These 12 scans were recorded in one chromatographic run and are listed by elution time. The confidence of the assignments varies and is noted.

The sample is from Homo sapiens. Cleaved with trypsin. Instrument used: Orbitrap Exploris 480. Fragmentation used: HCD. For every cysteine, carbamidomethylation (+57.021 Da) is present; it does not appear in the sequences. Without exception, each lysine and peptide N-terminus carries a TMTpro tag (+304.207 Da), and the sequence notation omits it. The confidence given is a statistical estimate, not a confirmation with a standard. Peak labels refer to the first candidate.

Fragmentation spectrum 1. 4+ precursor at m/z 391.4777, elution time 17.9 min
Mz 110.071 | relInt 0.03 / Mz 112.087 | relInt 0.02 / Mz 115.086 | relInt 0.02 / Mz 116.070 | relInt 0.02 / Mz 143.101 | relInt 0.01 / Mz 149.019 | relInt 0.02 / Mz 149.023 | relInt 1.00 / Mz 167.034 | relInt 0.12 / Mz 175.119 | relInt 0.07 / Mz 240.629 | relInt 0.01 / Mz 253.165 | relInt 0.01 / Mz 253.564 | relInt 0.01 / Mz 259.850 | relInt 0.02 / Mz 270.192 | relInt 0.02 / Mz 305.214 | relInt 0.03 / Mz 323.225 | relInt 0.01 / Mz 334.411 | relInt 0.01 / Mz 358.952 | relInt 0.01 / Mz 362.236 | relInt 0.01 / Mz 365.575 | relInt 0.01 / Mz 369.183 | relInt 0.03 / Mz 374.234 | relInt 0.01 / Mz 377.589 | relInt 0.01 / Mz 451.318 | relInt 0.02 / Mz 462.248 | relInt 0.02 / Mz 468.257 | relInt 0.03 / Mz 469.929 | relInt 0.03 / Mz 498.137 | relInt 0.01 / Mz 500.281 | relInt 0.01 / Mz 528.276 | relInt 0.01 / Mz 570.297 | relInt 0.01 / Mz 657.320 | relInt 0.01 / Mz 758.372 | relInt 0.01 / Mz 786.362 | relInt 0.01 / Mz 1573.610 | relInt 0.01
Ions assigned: nothing assigned
Candidate sequences: no confident match

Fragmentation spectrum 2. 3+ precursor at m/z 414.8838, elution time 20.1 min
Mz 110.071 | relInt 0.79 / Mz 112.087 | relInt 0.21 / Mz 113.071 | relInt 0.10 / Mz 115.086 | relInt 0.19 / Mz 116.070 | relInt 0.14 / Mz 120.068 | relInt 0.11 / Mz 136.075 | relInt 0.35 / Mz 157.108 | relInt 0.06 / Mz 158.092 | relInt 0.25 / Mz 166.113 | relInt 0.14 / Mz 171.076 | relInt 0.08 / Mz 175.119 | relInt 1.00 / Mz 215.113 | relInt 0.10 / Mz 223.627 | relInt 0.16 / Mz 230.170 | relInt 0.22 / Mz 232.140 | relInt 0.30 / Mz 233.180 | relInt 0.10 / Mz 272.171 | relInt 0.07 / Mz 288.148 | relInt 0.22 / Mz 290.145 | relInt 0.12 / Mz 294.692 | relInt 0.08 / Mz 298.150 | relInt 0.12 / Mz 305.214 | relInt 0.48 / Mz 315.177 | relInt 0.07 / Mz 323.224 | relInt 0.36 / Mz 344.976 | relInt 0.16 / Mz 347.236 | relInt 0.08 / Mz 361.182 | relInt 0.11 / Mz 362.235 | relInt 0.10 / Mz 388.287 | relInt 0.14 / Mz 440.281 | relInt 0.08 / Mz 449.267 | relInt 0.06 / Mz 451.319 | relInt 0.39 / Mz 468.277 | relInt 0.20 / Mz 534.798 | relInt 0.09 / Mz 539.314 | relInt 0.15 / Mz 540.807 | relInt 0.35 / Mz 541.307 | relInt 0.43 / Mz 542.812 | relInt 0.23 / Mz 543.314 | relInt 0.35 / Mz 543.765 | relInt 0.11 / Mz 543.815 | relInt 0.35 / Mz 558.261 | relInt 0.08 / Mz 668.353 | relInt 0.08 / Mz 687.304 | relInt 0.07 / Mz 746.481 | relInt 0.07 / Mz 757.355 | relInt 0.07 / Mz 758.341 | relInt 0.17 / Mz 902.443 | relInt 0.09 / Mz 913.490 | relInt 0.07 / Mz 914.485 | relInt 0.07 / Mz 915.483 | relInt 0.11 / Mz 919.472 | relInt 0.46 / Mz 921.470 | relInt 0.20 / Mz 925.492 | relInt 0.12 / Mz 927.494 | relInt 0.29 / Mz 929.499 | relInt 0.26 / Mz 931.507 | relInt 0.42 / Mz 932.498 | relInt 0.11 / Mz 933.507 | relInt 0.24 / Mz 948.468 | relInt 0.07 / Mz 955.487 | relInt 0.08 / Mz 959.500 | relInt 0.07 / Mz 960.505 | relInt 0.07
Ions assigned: imm R-NH3 112.09, imm Y 136.08, y1-H2O 157.11, y1-NH3 158.09, y1 175.12, y3-NH3(2+) 215.11, y3(2+) 223.63, y4(2+) 288.15, y2 290.15, cleaved tag 305.21, a1 440.28, b1 468.28, b2 539.31, y4-NH3 558.26, b3 668.35, y5-NH3 687.30, y6-H2O 757.36, y6-NH3 758.34
Candidate sequences:
1. YAEERDR (prob. 0.85)

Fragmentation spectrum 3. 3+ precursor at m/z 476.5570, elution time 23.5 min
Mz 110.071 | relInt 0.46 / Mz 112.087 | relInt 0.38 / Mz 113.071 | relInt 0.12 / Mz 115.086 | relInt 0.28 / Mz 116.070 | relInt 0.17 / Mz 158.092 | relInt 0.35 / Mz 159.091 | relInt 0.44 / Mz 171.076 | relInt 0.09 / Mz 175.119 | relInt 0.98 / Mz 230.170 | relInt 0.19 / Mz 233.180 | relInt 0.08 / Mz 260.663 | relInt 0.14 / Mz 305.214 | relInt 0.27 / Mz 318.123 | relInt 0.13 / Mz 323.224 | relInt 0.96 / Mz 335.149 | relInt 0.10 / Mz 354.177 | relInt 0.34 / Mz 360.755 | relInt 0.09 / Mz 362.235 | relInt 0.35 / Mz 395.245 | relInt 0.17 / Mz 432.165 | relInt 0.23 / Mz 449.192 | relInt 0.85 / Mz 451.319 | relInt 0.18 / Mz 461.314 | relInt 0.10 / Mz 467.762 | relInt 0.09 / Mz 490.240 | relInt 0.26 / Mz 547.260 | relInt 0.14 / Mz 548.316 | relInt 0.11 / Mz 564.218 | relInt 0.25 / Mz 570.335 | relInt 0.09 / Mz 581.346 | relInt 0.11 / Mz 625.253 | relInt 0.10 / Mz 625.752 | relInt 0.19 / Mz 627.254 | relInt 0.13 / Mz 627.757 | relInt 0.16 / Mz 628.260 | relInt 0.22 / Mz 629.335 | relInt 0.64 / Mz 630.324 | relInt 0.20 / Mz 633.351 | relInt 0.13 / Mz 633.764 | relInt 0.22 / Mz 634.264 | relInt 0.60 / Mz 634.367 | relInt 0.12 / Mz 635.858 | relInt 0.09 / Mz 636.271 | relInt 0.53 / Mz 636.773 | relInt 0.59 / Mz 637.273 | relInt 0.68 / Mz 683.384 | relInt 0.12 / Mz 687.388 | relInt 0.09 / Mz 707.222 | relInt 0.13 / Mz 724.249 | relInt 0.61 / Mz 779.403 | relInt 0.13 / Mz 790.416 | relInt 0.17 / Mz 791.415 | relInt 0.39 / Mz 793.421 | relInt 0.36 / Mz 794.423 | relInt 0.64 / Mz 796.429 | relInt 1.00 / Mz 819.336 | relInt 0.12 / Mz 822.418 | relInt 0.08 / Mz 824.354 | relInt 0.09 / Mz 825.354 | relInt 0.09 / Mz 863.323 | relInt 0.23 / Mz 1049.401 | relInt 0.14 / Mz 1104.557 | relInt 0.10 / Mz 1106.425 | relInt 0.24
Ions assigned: imm R-NH3 112.09, y1-NH3 158.09, imm W 159.09, y1 175.12, cleaved tag 305.21, y2-NH3 318.12, y2 335.15, b1 362.24, y3-NH3 432.17, y3 449.19, b5(2+) 490.24, b6(2+) 547.26, b2 548.32, y4 564.22, b3-NH3 687.39, y5-NH3 707.22, y5 724.25, y6-NH3 863.32, y7-NH3 1049.40
Candidate sequences:
1. GWRCDNCR (prob. 0.99)

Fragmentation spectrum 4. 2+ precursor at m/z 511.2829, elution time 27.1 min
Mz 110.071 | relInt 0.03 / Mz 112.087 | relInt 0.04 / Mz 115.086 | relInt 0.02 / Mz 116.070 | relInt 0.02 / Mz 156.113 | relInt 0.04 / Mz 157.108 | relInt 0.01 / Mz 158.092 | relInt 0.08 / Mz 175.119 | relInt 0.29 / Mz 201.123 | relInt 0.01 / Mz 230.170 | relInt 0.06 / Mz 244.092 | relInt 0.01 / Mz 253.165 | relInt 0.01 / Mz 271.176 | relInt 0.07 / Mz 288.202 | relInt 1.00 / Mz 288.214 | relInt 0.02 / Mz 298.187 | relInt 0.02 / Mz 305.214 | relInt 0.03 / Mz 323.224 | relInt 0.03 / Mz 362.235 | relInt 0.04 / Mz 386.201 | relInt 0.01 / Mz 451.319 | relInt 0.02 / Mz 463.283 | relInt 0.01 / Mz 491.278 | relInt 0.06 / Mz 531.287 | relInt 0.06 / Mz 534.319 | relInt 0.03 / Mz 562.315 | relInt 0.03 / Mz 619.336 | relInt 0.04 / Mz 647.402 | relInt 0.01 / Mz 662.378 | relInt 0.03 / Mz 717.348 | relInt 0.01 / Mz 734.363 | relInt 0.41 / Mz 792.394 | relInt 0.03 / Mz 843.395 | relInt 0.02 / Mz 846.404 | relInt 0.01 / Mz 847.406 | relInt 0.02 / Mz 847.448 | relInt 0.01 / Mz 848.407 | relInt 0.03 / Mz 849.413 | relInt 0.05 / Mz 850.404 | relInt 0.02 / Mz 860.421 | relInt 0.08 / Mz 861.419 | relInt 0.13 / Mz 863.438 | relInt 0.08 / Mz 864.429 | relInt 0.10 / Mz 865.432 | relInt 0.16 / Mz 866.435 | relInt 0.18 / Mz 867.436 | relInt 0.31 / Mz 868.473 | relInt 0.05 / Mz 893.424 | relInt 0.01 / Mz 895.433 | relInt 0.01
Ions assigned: imm R-NH3 112.09, y1-H2O 157.11, y1-NH3 158.09, y1 175.12, int AGD 244.09, y2-NH3 271.18, y2 288.20, cleaved tag 305.21, b1 362.24, y3-NH3 386.20, a2 463.28, b2 491.28, y5 531.29, a3 534.32, b3 562.32, b4 619.34, b5 734.36, b6 847.45
Candidate sequences:
1. GEAGDLR (prob. 0.90)

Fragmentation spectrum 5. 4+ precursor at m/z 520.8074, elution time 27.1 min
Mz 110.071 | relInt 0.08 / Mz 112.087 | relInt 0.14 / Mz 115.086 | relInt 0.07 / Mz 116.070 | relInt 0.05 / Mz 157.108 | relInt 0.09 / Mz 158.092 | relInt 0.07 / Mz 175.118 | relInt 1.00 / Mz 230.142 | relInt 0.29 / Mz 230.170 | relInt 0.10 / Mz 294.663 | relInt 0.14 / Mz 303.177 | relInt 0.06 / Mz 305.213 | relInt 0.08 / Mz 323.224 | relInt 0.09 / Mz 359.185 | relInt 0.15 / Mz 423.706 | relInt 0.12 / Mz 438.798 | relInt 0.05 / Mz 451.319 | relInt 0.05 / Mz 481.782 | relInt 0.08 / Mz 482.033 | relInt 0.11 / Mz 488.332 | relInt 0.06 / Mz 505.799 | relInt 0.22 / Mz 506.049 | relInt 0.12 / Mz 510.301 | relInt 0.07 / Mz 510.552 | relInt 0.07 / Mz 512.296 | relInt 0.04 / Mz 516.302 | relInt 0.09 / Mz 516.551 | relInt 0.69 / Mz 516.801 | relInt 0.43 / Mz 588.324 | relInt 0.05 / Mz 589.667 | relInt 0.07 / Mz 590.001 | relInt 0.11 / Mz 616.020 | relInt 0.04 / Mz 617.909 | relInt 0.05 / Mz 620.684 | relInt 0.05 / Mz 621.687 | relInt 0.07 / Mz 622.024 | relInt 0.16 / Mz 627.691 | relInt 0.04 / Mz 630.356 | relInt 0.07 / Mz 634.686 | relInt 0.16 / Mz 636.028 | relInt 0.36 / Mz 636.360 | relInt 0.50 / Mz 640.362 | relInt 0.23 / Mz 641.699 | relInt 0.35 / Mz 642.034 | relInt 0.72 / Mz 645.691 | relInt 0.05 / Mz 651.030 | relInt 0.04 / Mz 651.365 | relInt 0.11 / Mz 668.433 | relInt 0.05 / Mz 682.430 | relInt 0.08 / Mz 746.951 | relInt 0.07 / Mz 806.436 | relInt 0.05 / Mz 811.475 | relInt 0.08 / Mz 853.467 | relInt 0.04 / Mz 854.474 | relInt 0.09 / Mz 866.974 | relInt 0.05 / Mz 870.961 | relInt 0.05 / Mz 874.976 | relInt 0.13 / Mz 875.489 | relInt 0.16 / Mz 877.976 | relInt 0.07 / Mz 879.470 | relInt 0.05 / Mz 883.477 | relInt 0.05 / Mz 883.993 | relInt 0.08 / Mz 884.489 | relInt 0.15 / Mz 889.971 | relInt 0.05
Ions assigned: nothing assigned
Candidate sequences: unidentified

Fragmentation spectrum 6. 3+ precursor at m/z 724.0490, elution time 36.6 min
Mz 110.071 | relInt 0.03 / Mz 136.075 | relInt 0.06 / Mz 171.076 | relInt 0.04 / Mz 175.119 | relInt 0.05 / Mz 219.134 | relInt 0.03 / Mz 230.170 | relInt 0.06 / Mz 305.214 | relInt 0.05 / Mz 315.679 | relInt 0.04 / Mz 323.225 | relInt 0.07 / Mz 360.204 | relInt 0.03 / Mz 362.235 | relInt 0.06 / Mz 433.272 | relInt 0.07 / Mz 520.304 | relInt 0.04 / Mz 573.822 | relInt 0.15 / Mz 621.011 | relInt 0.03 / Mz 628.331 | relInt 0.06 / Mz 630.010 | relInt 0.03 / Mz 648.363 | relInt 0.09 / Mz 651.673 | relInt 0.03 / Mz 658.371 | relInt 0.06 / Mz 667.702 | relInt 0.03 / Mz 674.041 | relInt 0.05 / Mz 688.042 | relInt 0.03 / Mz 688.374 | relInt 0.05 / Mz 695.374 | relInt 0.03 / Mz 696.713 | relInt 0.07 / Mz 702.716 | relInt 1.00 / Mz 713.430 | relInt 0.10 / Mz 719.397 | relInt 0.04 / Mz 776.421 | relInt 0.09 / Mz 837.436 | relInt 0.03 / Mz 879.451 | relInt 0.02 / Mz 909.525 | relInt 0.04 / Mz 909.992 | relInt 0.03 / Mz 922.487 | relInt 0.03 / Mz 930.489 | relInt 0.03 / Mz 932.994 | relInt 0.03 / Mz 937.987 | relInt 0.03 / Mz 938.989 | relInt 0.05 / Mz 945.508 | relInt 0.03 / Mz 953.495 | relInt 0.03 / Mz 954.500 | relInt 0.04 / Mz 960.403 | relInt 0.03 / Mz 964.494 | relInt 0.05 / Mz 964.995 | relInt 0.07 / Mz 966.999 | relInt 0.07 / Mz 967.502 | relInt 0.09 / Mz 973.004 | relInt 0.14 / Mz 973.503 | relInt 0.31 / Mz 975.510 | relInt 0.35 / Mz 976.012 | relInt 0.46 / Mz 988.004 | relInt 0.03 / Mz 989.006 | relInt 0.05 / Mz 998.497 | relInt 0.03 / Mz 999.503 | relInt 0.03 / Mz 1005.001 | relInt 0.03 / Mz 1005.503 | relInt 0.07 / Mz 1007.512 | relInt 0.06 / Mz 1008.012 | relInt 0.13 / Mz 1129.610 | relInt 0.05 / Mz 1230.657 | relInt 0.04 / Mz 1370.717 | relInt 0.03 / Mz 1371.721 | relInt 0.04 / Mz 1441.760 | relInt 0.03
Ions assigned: imm Y 136.08, y2 219.13, cleaved tag 305.21, b1 362.24, b2 433.27, b3 520.30, y10(2+) 573.82, b4 648.36, precursor-CH4SO(3+) 702.72, y6 713.43, b5 719.40, b6 776.42, y8-NH3 909.53, b16-H2O(2+) 967.50, y10-NH3 1129.61, y11-NH3 1230.66
Candidate sequences:
1. GASQAGM[+15.9949]TGYGRPRQIIS (prob. 0.99)

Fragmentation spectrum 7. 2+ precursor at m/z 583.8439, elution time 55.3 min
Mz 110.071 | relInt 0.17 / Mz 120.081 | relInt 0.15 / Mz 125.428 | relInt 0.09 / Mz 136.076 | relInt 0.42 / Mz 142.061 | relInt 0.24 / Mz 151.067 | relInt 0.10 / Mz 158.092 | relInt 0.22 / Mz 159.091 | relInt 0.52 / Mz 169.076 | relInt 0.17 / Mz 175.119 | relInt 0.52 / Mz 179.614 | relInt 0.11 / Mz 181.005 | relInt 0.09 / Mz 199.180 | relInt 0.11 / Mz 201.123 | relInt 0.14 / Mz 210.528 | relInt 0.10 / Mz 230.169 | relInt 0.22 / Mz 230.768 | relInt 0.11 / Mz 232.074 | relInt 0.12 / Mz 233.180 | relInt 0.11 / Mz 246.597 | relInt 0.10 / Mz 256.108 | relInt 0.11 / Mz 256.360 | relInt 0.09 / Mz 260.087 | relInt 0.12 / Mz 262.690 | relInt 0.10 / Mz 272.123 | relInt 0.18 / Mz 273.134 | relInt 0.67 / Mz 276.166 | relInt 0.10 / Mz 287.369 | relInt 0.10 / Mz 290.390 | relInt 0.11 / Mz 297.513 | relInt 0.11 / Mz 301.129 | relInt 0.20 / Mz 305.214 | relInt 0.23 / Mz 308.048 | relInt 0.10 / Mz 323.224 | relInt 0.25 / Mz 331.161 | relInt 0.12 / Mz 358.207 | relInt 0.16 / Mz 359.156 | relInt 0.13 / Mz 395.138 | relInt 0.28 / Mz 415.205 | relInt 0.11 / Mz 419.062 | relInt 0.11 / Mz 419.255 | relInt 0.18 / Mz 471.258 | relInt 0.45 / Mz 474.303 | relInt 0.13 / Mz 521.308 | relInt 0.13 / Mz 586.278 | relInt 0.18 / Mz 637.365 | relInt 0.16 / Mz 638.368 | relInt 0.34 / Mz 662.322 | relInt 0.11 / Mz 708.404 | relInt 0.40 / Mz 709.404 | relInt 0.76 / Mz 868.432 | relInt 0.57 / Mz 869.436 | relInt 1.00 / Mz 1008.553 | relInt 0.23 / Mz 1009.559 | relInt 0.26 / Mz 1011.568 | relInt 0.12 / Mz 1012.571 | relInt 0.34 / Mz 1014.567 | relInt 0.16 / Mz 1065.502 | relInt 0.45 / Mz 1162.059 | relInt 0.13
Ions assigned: nothing assigned
Candidate sequences: unassigned

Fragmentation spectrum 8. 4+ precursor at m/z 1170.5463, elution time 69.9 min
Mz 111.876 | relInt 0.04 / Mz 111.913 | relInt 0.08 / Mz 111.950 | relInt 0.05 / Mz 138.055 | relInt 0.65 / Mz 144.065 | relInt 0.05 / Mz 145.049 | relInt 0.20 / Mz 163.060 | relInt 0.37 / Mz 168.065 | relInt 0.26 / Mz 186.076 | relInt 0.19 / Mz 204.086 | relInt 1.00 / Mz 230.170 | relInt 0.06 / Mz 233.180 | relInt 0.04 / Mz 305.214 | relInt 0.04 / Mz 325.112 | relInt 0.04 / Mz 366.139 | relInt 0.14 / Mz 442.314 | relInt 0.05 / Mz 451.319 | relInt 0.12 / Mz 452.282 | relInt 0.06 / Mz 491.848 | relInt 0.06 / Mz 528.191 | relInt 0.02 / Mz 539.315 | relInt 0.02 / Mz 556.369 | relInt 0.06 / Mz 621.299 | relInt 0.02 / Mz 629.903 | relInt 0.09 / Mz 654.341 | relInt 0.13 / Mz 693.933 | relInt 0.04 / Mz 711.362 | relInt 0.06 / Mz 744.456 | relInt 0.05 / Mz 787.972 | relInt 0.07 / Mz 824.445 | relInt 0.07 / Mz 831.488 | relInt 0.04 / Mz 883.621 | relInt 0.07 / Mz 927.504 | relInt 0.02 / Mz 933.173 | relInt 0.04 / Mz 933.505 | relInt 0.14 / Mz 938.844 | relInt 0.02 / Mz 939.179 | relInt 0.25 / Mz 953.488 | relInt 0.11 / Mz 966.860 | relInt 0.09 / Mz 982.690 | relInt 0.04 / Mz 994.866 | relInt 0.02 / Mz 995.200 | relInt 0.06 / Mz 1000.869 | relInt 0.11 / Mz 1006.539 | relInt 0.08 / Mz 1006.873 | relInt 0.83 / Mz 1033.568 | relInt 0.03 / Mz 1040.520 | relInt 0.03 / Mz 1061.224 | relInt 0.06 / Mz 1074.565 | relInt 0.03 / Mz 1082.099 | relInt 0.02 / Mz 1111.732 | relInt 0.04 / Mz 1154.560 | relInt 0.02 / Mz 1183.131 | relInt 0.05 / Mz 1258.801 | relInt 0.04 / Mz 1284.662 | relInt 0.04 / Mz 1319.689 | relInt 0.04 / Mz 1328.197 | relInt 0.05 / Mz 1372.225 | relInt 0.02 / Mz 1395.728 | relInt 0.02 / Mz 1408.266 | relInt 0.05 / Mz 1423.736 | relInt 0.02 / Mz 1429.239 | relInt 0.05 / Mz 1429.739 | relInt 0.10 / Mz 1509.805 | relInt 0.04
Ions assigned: nothing assigned
Candidate sequences: no reliable match

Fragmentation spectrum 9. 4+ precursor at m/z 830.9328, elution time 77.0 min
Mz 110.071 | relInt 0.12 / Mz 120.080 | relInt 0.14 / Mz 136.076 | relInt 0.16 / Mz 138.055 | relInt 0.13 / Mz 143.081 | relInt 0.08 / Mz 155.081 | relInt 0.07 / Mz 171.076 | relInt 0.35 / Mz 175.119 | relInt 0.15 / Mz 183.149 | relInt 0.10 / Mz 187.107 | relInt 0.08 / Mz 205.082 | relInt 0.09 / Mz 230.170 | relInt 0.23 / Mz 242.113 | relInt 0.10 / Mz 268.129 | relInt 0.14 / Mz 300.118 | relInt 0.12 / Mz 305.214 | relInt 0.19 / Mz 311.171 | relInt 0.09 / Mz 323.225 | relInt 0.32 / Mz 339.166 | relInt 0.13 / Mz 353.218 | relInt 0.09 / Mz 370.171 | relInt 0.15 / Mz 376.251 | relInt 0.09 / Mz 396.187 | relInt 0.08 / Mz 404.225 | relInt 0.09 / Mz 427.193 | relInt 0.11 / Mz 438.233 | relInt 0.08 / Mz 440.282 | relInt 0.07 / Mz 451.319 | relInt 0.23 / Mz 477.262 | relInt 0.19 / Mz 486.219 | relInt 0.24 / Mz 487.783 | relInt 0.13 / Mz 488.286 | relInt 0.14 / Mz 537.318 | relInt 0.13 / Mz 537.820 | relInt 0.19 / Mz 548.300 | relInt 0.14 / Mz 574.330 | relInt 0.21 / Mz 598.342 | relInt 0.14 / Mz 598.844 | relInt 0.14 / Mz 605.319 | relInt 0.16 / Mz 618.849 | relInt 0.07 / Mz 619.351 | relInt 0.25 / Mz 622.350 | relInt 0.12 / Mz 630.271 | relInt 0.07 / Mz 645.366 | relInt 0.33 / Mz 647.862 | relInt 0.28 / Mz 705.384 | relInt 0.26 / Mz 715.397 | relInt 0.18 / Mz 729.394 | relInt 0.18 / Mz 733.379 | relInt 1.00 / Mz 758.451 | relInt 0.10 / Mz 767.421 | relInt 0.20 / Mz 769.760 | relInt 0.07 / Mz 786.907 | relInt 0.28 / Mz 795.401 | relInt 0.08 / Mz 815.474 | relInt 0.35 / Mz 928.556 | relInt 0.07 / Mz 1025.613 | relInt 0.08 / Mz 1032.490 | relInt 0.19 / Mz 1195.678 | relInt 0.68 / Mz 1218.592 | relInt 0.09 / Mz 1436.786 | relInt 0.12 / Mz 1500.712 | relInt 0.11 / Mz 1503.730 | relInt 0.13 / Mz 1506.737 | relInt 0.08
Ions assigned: nothing assigned
Candidate sequences: unidentified

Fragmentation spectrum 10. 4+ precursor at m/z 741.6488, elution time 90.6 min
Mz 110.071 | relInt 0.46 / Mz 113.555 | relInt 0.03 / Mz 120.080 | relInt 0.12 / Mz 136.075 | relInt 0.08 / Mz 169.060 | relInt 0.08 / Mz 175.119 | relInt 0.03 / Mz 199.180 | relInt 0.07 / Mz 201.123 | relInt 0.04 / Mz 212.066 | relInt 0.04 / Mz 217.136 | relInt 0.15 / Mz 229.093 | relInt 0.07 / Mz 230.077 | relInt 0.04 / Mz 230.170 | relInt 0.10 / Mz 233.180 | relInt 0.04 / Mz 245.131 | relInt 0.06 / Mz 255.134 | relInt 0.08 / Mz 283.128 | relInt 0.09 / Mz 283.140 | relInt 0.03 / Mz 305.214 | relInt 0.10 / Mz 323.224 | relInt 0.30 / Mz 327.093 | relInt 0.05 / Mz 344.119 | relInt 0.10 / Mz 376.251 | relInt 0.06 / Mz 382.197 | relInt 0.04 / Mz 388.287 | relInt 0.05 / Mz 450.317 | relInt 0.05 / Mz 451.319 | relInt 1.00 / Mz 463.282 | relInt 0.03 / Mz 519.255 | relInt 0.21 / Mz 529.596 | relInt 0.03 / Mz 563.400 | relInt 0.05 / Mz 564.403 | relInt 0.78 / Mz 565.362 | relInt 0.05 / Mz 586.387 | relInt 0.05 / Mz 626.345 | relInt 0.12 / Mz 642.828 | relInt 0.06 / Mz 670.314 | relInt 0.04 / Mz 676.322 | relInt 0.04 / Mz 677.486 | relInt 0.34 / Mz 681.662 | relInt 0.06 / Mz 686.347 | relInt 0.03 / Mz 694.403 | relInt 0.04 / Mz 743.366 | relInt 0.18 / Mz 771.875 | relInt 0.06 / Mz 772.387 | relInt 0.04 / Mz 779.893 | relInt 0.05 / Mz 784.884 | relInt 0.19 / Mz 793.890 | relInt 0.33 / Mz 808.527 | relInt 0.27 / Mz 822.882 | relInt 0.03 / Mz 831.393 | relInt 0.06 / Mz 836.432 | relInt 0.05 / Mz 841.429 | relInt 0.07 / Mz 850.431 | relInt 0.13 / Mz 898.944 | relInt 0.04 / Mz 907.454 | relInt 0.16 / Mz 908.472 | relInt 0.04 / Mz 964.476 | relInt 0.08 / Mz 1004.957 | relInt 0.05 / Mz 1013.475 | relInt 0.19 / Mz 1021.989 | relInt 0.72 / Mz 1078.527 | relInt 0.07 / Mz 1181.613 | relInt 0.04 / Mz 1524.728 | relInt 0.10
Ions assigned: nothing assigned
Candidate sequences: none found

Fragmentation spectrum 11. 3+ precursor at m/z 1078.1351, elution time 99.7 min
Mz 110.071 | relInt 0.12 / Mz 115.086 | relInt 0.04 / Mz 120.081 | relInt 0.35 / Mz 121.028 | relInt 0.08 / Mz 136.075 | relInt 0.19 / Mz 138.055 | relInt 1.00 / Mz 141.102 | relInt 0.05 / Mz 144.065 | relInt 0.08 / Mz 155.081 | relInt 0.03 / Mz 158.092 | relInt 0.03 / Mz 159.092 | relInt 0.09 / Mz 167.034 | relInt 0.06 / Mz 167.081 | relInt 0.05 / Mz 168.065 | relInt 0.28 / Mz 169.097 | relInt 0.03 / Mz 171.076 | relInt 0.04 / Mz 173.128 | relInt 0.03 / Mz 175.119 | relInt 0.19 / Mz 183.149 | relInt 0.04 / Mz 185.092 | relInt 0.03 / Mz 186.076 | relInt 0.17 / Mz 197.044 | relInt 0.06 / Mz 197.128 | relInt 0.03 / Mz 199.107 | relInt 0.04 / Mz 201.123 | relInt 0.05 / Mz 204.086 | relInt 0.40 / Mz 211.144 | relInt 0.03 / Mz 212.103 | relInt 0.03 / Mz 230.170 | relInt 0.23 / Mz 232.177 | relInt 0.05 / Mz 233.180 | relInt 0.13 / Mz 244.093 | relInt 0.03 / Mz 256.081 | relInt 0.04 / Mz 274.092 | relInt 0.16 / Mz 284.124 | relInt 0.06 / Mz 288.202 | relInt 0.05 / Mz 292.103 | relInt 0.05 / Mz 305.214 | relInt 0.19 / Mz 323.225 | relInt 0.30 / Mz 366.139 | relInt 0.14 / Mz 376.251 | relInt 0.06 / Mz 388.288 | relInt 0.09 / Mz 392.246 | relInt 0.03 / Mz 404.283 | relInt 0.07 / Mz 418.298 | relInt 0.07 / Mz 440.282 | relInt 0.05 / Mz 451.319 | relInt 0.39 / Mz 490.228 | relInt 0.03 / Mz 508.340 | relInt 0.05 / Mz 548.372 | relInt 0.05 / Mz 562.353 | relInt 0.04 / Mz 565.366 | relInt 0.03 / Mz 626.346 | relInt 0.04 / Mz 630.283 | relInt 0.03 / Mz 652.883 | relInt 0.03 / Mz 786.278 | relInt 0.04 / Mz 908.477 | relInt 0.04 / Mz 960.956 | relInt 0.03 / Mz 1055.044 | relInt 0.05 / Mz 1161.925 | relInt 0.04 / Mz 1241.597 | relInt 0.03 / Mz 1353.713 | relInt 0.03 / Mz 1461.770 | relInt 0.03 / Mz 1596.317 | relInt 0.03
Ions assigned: nothing assigned
Candidate sequences: no reliable match

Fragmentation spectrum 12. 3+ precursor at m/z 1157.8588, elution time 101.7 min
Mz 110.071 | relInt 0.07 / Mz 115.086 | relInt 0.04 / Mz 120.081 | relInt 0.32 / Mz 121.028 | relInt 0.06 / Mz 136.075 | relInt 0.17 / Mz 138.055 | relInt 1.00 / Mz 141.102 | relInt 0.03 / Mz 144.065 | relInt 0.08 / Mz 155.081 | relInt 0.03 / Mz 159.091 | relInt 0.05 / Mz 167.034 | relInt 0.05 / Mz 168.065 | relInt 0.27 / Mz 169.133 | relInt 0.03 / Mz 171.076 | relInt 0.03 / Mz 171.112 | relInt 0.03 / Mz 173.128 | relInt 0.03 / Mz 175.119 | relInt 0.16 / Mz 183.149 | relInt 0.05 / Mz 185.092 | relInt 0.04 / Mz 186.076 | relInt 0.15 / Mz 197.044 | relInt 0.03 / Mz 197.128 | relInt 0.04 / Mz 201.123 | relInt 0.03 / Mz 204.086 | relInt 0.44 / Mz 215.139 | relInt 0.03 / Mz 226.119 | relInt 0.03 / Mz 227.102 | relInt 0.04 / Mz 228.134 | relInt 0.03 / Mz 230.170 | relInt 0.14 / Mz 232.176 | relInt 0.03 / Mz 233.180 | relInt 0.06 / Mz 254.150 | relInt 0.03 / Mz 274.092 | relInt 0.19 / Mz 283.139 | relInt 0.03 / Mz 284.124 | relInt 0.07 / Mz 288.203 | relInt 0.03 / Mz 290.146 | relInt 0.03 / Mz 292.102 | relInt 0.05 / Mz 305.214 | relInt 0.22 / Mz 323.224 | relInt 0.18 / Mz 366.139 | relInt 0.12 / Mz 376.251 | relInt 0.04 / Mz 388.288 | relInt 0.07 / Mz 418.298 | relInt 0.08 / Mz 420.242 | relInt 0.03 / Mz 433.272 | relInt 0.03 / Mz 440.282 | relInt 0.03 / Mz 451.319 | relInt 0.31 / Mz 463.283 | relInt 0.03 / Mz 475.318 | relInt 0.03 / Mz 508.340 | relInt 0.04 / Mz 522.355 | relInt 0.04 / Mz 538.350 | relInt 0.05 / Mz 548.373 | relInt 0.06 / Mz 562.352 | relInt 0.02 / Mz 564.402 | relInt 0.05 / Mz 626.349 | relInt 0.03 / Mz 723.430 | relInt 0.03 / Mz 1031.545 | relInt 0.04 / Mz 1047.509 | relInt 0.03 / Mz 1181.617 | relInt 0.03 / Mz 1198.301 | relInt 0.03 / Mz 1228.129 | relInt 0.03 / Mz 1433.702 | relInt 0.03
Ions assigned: nothing assigned
Candidate sequences: no peptide assigned